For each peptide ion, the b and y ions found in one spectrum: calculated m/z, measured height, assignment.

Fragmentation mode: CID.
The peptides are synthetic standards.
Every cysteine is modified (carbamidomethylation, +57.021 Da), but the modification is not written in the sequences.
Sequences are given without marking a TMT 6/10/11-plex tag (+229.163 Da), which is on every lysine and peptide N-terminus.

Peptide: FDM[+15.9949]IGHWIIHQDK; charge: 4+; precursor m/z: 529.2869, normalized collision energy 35
1358.713 23 (b9); 1245.629 12 (b8); 982.588 23 (y6); 946.465 35 (b6); 869.504 58 (y5); 811.937 35 (y11 2+);
809.406 221 (b5); 756.420 116 (y4); 752.385 93 (b4); 748.390 755 (b10 2+); 738.420 46 (y10 2+); 681.878 453 (y9 2+);
679.860 941 (b9 2+); 653.367 418 (y8 2+); 639.301 314 (b3); 623.318 743 (b8 2+); 619.361 511 (y3); 584.837 999 (y7 2+);
580.291 128 (b12 3+); 566.776 383 (b7 2+); 541.948 801 (b11 3+); 499.262 279 (b10 3+); 492.266 732 (b2); 491.303 790 (y2);
473.736 256 (b6 2+); 454.921 232 (y9 3+); 435.914 221 (y8 3+); 435.256 81 (y5 2+); 378.714 383 (y4 2+); 377.239 139 (b1);
376.276 662 (y1); 310.184 151 (y3 2+); 246.155 35 (y2 2+)

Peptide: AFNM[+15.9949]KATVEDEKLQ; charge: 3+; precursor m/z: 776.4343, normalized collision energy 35
1261.684 121 (y9); 1190.647 212 (y8); 1091.113 151 (b13 2+); 1089.599 212 (y7); 1034.571 30 (b12 2+); 1014.048 303 (y13 2+);
990.531 363 (y6); 940.514 91 (y12 2+); 883.492 61 (y11 2+); 861.488 454 (y5); 855.942 212 (b11 2+); 809.974 151 (y10 2+);
791.421 818 (b10 2+); 746.461 999 (y4); 733.908 454 (b9 2+); 709.354 61 (b4); 669.386 666 (b8 2+); 619.852 212 (b7 2+);
617.418 242 (y3); 569.328 212 (b6 2+); 562.319 61 (b3); 533.810 182 (b5 2+); 448.276 91 (b2); 301.207 121 (b1)

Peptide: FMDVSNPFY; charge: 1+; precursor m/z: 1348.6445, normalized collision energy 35
1167.571 420 (b8); 1020.502 130 (b7); 972.413 10 (y8); 923.449 999 (b6); 809.406 250 (b5); 722.374 270 (b4);
623.306 599 (b3); 508.279 60 (b2); 377.239 10 (b1)

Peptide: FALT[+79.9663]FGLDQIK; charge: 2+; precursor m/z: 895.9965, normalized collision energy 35
1415.717 160 (b10); 1414.754 60 (y10); 1343.717 40 (y9); 1302.633 50 (b9); 1230.633 70 (y8); 1174.575 380 (b8);
1059.548 80 (b7); 1049.619 999 (y7); 946.464 40 (b6); 902.551 250 (y6); 845.529 110 (y5); 742.374 30 (b4);
732.445 200 (y4); 707.881 60 (y10 2+); 617.418 769 (y3); 615.820 10 (y8 2+); 561.360 270 (b3); 489.360 100 (y2);
448.276 210 (b2); 377.239 190 (b1); 376.276 300 (y1)

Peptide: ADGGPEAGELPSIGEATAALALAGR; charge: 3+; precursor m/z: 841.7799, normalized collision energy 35
1510.859 10 (y16); 1423.727 80 (b13); 1397.775 270 (y15); 1310.643 30 (b12); 1300.722 30 (y14); 1223.611 20 (b11);
1213.690 30 (y13); 1126.558 999 (b10); 1112.066 629 (y24 2+); 1100.606 599 (y12); 1054.553 609 (y23 2+); 1043.584 120 (y11);
1026.042 80 (y22 2+); 1013.474 430 (b9); 997.531 60 (y21 2+); 914.542 160 (y10); 884.431 80 (b8); 848.965 20 (y18 2+);
827.410 270 (b7); 820.454 270 (y17 2+); 756.373 170 (b6); 742.457 280 (y8); 671.420 400 (y7); 650.865 30 (y14 2+);
627.330 40 (b5); 607.349 20 (y13 2+); 600.383 270 (y6); 550.807 20 (y12 2+); 530.277 70 (b4); 522.296 20 (y11 2+);
487.299 420 (y5); 473.256 40 (b3); 416.262 370 (y4); 371.732 10 (y8 2+); 303.178 150 (y3); 301.207 20 (b1)